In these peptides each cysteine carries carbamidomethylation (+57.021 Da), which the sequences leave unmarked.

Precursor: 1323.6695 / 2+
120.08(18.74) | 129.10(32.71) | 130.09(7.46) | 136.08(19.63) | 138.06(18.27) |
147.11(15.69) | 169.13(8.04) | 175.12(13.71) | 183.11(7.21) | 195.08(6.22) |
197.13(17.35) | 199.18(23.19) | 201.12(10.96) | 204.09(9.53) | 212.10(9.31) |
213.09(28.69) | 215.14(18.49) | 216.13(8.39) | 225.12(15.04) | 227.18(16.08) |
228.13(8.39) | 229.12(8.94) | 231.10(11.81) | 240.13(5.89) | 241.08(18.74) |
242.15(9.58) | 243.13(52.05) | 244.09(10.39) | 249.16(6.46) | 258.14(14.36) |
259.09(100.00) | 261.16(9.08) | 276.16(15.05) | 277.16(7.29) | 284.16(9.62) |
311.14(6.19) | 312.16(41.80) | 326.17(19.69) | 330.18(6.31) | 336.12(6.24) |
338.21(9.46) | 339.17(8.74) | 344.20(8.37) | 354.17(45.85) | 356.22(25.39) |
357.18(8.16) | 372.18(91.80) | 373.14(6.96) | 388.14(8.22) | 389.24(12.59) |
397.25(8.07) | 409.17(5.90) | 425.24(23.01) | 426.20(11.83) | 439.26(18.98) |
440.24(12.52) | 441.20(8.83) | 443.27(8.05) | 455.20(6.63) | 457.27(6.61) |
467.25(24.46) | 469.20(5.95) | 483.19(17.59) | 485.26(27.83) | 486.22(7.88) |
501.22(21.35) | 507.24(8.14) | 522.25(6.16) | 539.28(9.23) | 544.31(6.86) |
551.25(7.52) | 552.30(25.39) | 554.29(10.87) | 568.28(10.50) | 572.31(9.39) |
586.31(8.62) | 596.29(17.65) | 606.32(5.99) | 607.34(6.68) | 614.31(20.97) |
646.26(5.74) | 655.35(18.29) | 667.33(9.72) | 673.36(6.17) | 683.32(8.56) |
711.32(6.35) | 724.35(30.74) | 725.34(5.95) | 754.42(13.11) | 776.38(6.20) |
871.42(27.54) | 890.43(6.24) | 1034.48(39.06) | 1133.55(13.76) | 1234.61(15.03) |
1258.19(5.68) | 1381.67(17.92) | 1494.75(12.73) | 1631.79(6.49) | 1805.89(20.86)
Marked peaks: 120.08 = immonium F; 129.10 = y1-H2O; 130.09 = y1-NH3; 136.08 = immonium Y; 147.11 = y1; 183.11 = internal-TV-H2O; 199.18 = internal-LI-CO; 201.12 = internal-TV; 212.10 = internal-NP; 213.09 = internal-PD; 215.14 = internal-EL-CO; 225.12 = internal-EL-H2O; 227.18 = internal-LI; 228.13 = internal-LN; 231.10 = a2; 241.08 = b2-H2O; 243.13 = internal-EL; 249.16 = internal-YI-CO; 258.14 = y2-H2O; 259.09 = b2; 261.16 = internal-IF; 276.16 = y2; 277.16 = internal-YI; 311.14 = internal-YF; 312.16 = internal-PDV; 336.12 = internal-GDY; 338.21 = internal-ELI-H2O; 339.17 = internal-ELN-H2O; 354.17 = b3-H2O; 356.22 = internal-ELI; 357.18 = internal-ELN; 372.18 = b3; 389.24 = y3; 425.24 = internal-PDVI; 426.20 = internal-NPDV; 457.27 = a4; 467.25 = b4-H2O; 483.19 = internal-YFGD; 485.26 = b4; 552.30 = y4; 572.31 = internal-PDVIF; 586.31 = a5; 614.31 = b5; 667.33 = y5; 673.36 = internal-PDVIFT; 724.35 = y6; 871.42 = y7; 1034.48 = y8; 1133.55 = y9; 1234.61 = y10; 1381.67 = y11; 1494.75 = y12; 1805.89 = y15
ID: EELIELNPDVIFTVYFGDYIEK 0.99
Elemental formula: C125H184N24O39; Error: +3.5 ppm; Intensity explained: 71%; Observed mass: 2645.324 Da

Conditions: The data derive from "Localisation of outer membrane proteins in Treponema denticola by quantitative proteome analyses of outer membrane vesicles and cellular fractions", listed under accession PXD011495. Biological source: Treponema denticola ATCC 35405. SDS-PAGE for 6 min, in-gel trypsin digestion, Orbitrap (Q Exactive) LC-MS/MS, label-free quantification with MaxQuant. Sample conditions: strain: ATCC 35405. The digestion used trypsin. Run on Q Exactive, fragmented with HCD.